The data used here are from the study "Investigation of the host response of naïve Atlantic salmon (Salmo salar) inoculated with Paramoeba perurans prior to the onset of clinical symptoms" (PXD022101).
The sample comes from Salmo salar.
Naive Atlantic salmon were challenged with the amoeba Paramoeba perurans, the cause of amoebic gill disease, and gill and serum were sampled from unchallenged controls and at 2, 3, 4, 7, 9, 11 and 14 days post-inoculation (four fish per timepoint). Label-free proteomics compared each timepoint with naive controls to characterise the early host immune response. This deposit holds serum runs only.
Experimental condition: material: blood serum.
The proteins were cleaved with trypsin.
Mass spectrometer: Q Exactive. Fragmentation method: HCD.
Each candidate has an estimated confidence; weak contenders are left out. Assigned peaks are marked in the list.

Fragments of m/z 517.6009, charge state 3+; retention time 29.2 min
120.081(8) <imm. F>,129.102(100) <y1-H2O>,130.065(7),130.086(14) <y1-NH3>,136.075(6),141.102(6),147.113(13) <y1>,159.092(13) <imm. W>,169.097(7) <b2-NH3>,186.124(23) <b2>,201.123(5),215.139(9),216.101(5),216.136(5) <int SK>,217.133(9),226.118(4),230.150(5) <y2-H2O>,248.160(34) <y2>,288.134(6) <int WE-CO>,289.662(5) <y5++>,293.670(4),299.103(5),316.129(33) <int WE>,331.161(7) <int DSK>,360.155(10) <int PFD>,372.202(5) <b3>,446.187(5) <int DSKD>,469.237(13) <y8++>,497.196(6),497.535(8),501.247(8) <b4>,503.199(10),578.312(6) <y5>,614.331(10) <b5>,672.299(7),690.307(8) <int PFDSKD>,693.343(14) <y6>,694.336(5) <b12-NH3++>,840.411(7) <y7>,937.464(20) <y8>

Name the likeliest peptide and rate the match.
GKWEIPFDSKDTK
Reliability: 0.99